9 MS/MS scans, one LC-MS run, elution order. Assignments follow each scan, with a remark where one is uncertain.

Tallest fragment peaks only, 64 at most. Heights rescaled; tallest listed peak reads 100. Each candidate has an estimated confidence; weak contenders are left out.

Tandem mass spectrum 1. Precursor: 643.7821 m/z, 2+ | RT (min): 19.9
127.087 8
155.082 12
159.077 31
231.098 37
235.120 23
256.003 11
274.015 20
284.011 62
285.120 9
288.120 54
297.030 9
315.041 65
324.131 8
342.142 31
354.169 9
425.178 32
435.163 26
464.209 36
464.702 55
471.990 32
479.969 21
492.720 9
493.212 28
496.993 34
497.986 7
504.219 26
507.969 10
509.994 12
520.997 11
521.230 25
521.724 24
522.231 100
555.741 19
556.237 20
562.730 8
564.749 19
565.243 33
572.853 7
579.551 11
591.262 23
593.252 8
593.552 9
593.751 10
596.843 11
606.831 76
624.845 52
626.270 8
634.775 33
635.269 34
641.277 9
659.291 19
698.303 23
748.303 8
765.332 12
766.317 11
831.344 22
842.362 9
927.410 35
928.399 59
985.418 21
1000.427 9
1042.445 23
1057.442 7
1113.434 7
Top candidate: TGSGGPGNHPHGPD
Assignment confidence: confident, 99%
PTMs: none; Chemical formula: C52H75N19O20; Precursor mass error: +4.7 ppm; From protein: Fermitin family homolog 3 (FERMT3, Q86UX7); Species: Homo sapiens; Residues whose order the peaks leave open: P6-N8, P13-D14
Annotated peaks: 522.23: y5; 288.12: y3; 231.10: y2; 464.21: y9 2+; 927.41: y9; 635.27: p-NH3 2+; 634.78: p-H2O 2+; 425.18: y4; 342.14: b5-H2O; 159.08: b2; 504.22: y5-H2O; 521.23: y11 2+; 556.24: y12-NH3 2+; 659.29: y6; 564.75: y12 2+; 555.74: y12-H2O 2+; 765.33: b9; 593.75: y13 2+ M+1; 641.28: y6-H2O; 492.72: y10 2+; 285.12: b4-H2O; 593.25: y13 2+; 748.30: b9-NH3

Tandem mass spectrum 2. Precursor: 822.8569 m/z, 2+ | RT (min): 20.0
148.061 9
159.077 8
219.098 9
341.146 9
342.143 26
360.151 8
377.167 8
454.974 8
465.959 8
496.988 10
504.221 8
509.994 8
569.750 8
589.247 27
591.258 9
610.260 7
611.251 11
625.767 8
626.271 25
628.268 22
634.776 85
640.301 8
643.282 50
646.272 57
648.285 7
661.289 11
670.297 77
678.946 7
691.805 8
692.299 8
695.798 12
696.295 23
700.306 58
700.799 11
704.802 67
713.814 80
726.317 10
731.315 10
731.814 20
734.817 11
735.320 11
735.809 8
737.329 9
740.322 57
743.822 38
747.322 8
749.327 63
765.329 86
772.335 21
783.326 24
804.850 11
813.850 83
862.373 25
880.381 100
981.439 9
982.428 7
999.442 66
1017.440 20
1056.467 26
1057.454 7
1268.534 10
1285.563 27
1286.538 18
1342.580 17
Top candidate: TGSGGPGNHPHGPDASAE
Assignment confidence: confident, 99%
PTMs: none; Chemical formula: C66H97N23O27; Precursor mass error: +4.1 ppm; From protein: Fermitin family homolog 3 (FERMT3, Q86UX7); Species: Homo sapiens; Residues whose order the peaks leave open: P6-N8, P13-D14
Annotated peaks: 880.38: y9; 765.33: b9; 634.78: b14 2+; 813.85: p-H2O 2+; 713.81: b16 2+; 670.30: b15 2+; 704.80: b16-H2O 2+; 999.44: b11; 749.33: b17 2+; 700.31: y15 2+; 740.32: b17-H2O 2+; 646.27: y7; 643.28: y13 2+; 743.82: y16 2+; 589.25: y6; 1285.56: y13; 1056.47: b12; 342.14: b5-H2O; 626.27: b14-NH3 2+; 862.37: b10; 783.33: y8; 628.27: b8; 772.34: y17 2+; 1017.44: y10; 1342.58: y14; 611.25: b8-NH3; 735.32: y16-H2O 2+ M+1; 734.82: y16-H2O 2+; 661.29: b15-H2O 2+; 1268.53: b14; 341.15: GPDA internal; 219.10: y2; 981.44: b11-H2O; 737.33: a9; 148.06: y1; 747.32: b9-H2O; 159.08: b2; 360.15: b5; 625.77: b14-H2O 2+; 377.17: y4; 640.30: PGNHPH internal; 504.22: PHGPD internal; 982.43: b11-NH3; 610.26: b8-H2O

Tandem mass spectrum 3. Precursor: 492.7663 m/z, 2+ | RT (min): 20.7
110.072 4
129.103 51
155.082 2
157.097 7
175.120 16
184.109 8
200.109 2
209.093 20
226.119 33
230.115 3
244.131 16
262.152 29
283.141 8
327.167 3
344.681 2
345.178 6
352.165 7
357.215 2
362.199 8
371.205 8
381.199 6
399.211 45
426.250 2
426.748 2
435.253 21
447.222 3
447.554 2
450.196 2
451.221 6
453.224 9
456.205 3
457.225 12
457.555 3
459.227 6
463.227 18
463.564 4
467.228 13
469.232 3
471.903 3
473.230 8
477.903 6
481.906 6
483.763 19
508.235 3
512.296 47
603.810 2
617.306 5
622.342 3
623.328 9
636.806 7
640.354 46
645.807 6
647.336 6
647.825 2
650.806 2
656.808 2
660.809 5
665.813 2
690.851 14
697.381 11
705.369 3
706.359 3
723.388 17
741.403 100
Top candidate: DKTQLHSR
Assignment confidence: confident, 99%
PTMs: none; Chemical formula: C40H69N15O14; Precursor mass error: +3.3 ppm; From protein: Fermitin family homolog 3 (FERMT3, Q86UX7); Species: Homo sapiens; Residues whose order the peaks leave open: none
Annotated peaks: 741.40: y6; 512.30: y4; 640.35: y5; 399.21: y3; 226.12: b2-H2O; 262.15: y2; 435.25: y7 2+; 483.76: p-H2O 2+; 723.39: b6; 244.13: b2; 175.12: y1; 623.33: y5-NH3; 371.21: y6 2+; 381.20: y3-H2O; 345.18: b3; 110.07: immonium H; 456.21: b4-NH3; 705.37: b6-H2O; 622.34: y5-H2O; 327.17: b3-H2O; 706.36: b6-NH3; 230.12: TQ internal; 426.75: y7-H2O 2+ M+1; 426.25: y7-H2O 2+

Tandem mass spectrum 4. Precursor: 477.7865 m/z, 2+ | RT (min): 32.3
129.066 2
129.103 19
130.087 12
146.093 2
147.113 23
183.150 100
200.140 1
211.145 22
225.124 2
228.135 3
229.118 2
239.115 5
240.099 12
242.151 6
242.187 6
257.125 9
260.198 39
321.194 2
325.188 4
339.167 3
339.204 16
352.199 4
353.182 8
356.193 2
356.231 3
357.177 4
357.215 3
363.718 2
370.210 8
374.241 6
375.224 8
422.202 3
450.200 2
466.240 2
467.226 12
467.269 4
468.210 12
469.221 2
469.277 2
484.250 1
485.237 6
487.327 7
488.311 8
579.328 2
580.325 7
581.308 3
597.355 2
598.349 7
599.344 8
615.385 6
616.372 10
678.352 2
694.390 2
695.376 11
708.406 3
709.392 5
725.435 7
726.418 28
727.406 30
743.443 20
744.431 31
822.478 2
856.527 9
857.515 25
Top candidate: PIQQLN[Deamidated]LK
Assignment confidence: confident, 99%
PTMs: deamidation on N6; Chemical formula: C43H75N11O13; Precursor mass error: +4.0 ppm; From protein: Fermitin family homolog 3 (FERMT3, Q86UX7); Species: Homo sapiens; Residues whose order the peaks leave open: none
Annotated peaks: 183.15: a2; 260.20: y2; 744.43: y6; 727.41: y6-NH3; 857.52: y7; 147.11: y1; 211.15: b2; 129.10: y1-H2O; 339.20: b3; 130.09: y1-NH3; 695.38: b6; 616.37: y5; 257.13: QQ internal; 375.22: y3; 488.31: y4; 370.21: IQQ internal; 599.34: y5-NH3; 242.15: IQ internal; 485.24: QQLN[Deamidated] internal; 242.19: y2-H2O; 467.27: b4; 357.18: QLN[Deamidated] internal; 357.22: y3-H2O; 678.35: b6-NH3; 229.12: LN[Deamidated] internal; 469.28: p-NH3 2+; 321.19: b3-H2O

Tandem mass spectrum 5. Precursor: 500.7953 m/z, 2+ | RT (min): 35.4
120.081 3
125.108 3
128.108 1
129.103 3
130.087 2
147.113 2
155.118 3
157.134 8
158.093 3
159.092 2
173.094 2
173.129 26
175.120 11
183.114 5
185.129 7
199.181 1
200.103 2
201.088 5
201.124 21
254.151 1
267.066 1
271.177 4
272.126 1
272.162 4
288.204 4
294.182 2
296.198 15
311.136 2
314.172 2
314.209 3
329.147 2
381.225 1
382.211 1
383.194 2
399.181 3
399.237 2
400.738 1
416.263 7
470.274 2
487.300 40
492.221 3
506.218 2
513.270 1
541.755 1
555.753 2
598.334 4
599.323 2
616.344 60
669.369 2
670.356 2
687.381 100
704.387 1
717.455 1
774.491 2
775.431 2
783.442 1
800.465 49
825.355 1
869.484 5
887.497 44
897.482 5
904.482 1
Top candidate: LSLAEAQLR
Assignment confidence: confident, 99%
PTMs: none; Chemical formula: C43H77N13O14; Precursor mass error: +4.7 ppm; From protein: Fermitin family homolog 3 (FERMT3, Q86UX7); Species: Homo sapiens; Residues whose order the peaks leave open: none
Annotated peaks: 687.38: y6; 616.34: y5; 800.47: y7; 887.50: y8; 487.30: y4; 173.13: a2; 201.12: b2; 296.20: b3-H2O; 175.12: y1; 157.13: LA-CO internal; 185.13: LA internal; 416.26: y3; 183.11: b2-H2O; 201.09: AE internal; 869.48: y8-H2O; 598.33: y5-H2O; 288.20: y2; 272.16: SLA internal; 271.18: y2-NH3; 158.09: y1-NH3; 314.21: b3; 670.36: y6-NH3; 599.32: y5-NH3; 200.10: AQ internal; 399.24: y3-NH3; 311.14: EAQ-H2O internal; 470.27: y4-NH3; 314.17: LAE internal; 329.15: EAQ internal; 173.09: AE-CO internal; 669.37: y6-H2O; 272.13: AEA internal; 254.15: SLA-H2O internal; 783.44: y7-NH3; 400.74: y7 2+

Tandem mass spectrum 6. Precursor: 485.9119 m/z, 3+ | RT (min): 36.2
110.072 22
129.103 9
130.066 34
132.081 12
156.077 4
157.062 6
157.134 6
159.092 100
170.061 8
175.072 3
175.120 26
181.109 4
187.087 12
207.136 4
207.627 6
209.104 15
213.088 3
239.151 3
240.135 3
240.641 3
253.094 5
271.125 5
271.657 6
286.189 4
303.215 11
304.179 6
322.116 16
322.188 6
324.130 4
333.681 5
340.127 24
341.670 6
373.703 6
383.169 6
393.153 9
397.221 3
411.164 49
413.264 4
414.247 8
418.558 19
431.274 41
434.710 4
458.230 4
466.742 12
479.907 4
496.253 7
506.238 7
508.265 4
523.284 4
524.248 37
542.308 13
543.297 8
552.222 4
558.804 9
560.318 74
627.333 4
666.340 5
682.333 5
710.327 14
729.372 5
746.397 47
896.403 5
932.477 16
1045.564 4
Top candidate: SDHAIWWEQKR
Assignment confidence: confident, 99%
PTMs: none; Chemical formula: C66H94N20O18; Precursor mass error: +5.7 ppm; From protein: Fermitin family homolog 3 (FERMT3, Q86UX7); Species: Homo sapiens; Residues whose order the peaks leave open: S1-D2
Annotated peaks: 159.09: immonium W; 560.32: y4; 411.16: b4; 746.40: y5; 431.27: y3; 524.25: b5; 175.12: y1; 340.13: b3; 110.07: immonium H; 418.56: y9 3+; 932.48: y6; 322.12: b3-H2O; 209.10: HA internal; 710.33: b6; 542.31: y4-H2O; 466.74: y6 2+; 303.22: y2; 558.80: y8 2+; 393.15: b4-H2O; 414.25: y3-NH3; 506.24: b5-H2O; 496.25: a5; 322.19: HAI internal; 207.63: y3-NH3 2+; 271.66: y4-H2O 2+; 383.17: a4; 373.70: y5 2+; 729.37: y5-NH3; 896.40: b7; 253.09: DH internal; 682.33: a6; 508.27: HAIW internal; 627.33: y9 2+; 1045.56: y7; 324.13: DHA internal; 458.23: y6-NH3 2+; 523.28: y7 2+; 479.91: p-H2O 3+; 181.11: HA-CO internal; 286.19: y2-NH3; 413.26: y3-H2O; 175.07: a2

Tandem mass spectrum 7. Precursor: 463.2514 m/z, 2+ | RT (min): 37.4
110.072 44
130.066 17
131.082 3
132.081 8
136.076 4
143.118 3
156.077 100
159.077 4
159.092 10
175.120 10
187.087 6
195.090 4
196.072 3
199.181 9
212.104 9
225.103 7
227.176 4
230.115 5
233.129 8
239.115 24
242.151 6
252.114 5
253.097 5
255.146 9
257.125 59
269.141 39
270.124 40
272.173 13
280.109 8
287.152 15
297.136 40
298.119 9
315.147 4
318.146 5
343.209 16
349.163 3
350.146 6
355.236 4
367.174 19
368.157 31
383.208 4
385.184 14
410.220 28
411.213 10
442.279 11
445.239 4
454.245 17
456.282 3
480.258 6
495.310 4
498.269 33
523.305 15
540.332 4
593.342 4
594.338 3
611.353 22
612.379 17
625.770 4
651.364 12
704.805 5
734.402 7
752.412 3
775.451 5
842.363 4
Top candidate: QWLLQTH
Assignment confidence: confident, 99%
PTMs: none; Chemical formula: C43H64N12O11; Precursor mass error: +7.0 ppm; From protein: Fermitin family homolog 3 (FERMT3, Q86UX7); Species: Homo sapiens; Residues whose order the peaks leave open: Q1-W2
Annotated peaks: 156.08: y1; 257.13: y2; 110.07: immonium H; 297.14: b2-H2O; 498.27: y4; 368.16: y3-NH3; 410.22: b3-H2O; 239.12: y2-H2O; 611.35: y5; 367.17: y3-H2O; 454.25: p-H2O 2+; 287.15: a2; 523.31: b4-H2O; 385.18: y3; 651.36: b5-H2O; 159.09: immonium W; 212.10: QT-H2O internal; 298.12: b2-NH3; 199.18: LL-CO internal; 480.26: y4-H2O; 242.15: LQ internal; 230.12: QT internal; 355.24: LLQ internal; 227.18: LL internal; 315.15: b2; 593.34: y5-H2O; 752.41: b6-H2O; 456.28: LLQT internal

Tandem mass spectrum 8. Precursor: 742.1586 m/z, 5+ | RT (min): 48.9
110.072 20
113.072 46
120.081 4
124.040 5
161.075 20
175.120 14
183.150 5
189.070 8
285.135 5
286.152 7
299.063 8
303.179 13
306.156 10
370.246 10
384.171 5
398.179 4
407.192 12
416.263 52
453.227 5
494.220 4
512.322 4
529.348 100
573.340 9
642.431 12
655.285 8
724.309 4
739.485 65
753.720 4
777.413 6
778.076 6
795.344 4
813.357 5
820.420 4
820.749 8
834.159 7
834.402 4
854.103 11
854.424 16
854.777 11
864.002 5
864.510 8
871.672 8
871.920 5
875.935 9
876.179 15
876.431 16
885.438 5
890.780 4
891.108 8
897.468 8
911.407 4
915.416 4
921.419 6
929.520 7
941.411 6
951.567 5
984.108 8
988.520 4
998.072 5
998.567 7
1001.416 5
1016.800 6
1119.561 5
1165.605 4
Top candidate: M[Oxidation]PAHFSDSAQTEAC[Carbamidomethyl]YHMLSRPQPPPDPLLLQR
Assignment confidence: likely, 75%
Next best: MPAHFSDSAQTEAC[Carbamidomethyl]YHM[Oxidation]LSRPQPPPDPLLLQR, unlikely, 15%
The doubt is over which residue is modified.
From protein: Fermitin family homolog 3 (FERMT3, Q86UX7); Species: Homo sapiens
Annotated peaks (best match): 529.35: y4; 739.49: y6; 416.26: y3; 110.07: immonium H; 175.12: y1; 303.18: y2; 407.19: PPPD internal; 642.43: y5; 306.16: PAH internal; 370.25: y6 2+; 573.34: y10 2+; 655.29: PAHFSD internal; 864.51: y15 2+ M+1; 929.52: y16 2+; 286.15: y2-NH3; 453.23: PAHF internal; 285.14: HF internal; 951.57: y8; 864.00: y15 2+; 120.08: immonium F; 512.32: y4-NH3

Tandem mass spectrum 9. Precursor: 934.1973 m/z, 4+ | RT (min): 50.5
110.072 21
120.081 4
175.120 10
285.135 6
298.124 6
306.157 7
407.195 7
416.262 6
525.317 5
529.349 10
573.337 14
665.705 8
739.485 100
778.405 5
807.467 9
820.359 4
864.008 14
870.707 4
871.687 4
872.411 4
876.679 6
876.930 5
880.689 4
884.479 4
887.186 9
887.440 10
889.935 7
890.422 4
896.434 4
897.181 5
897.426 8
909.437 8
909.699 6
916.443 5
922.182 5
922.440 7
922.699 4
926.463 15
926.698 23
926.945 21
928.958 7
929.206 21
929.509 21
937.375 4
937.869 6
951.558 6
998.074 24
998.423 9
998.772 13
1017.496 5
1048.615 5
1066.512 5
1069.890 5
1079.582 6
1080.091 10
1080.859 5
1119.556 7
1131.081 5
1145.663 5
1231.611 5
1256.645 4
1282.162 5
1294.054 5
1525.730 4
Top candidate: [Carbamyl]-MPAHFSDSAQTEAC[Carbamidomethyl]YHMLSRPQPPPDPLLLQR
Assignment confidence: probable, 90%
PTMs: carbamylation on the N-terminus and carbamidomethylation on C14; Chemical formula: C162H249N47O49S3; Precursor mass error: +0.0 ppm; From protein: Fermitin family homolog 3 (FERMT3, Q86UX7); Species: Homo sapiens; Residues whose order the peaks leave open: M1-C14, S19-Q22, P25-D26, P27-L28, L30-Q31
Annotated peaks: 739.49: y6; 929.51: y16 2+; 110.07: immonium H; 864.01: y15 2+; 573.34: y10 2+; 175.12: y1; 529.35: y4; 1080.09: y18 2+ M+1; 807.47: y14 2+; 665.71: y17 3+; 407.20: PPPD internal; 306.16: PAH internal; 951.56: y8; 1079.58: y18 2+; 416.26: y3; 1145.66: y10; 1048.62: y9; 120.08: immonium F

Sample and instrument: Sample organism: Homo sapiens. Method used for fragmentation: HCD.